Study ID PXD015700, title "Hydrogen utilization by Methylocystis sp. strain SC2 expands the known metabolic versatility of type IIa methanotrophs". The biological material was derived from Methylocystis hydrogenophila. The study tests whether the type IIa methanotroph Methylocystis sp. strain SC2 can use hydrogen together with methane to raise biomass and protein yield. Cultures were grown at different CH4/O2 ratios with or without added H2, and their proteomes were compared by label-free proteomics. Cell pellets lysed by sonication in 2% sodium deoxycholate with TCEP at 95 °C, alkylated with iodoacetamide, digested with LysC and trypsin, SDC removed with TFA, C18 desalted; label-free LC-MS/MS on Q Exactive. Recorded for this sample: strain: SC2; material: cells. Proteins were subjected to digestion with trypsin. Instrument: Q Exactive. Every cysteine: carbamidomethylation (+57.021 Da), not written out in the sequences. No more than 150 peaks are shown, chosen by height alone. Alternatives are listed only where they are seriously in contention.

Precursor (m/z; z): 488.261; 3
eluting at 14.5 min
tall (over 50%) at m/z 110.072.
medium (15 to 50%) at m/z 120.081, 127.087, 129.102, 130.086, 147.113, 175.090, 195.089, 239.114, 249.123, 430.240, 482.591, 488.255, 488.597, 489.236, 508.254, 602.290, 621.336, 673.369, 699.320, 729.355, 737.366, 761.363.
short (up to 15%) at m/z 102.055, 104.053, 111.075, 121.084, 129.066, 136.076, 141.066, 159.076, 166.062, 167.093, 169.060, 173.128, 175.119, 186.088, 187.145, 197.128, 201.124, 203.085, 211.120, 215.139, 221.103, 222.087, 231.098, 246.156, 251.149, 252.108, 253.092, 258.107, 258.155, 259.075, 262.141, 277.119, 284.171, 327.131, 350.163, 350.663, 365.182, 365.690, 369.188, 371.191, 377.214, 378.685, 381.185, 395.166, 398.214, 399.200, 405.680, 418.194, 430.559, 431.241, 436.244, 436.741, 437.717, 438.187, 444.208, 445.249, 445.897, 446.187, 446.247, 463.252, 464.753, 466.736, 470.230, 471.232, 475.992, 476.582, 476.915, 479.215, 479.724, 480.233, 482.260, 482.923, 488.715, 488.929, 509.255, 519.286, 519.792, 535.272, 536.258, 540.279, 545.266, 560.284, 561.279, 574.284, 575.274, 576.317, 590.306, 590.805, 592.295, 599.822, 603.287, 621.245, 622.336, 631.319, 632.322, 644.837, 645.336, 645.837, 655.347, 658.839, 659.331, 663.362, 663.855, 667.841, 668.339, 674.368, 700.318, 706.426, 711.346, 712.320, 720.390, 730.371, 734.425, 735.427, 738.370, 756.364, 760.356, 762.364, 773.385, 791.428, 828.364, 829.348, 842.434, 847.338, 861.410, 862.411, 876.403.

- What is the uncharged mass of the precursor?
  1461.761 Da, where the mass equals 3 times (m/z − 1.00728).

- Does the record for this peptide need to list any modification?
  No.

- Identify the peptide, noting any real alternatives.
  HGAELILHGHNHK
How sure: very high

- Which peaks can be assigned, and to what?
  * 110.072 = imm. H
* 129.102 = y1-H2O
* 195.089 = b2
* 621.336 = b6
* 508.254 = b5
* 147.113 = y1
* 130.086 = y1-NH3
* 482.591 = prec-NH3³⁺
* 729.355 = y6
* 592.295 = y5
* 365.182 = y6²⁺
* 167.093 = a2
* 734.425 = b7
* 482.260 = prec-H2O³⁺
* 663.362 = y12²⁺
* 482.923 = prec-NH3³⁺+i
* 622.336 = b6+i
* 842.434 = y7
* 735.427 = b7+i
* 395.166 = b4
* 284.171 = y2
* 371.191 = int(GAEL)
* 590.306 = b11²⁺
* 509.255 = b5+i
* 102.055 = imm. E
* 575.274 = y5-NH3
* 590.805 = b11²⁺+i
* 712.320 = y6-NH3
* 381.185 = y3-NH3
* 436.244 = b8²⁺
* 111.075 = imm. H+i
* 258.107 = int(GAE)
* 535.272 = y4
* 446.187 = int(HGHN)
* 658.839 = b12²⁺
* 398.214 = y3
* 706.426 = a7
* 464.753 = b9²⁺
* 436.741 = b8²⁺+i

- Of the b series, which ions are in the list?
  b2, b4, b5, b6, b7, b8, b9, b11 and b12.

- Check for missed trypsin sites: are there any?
  Zero.

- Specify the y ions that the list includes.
  y1, y2, y3, y4, y5, y6, y7 and y12.

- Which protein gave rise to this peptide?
  Metallophosphoesterase (LMG27198_26290, A0A9W6LSL8, Methylocystis echinoides), residues 212 to 224 (shared; other genes: 1).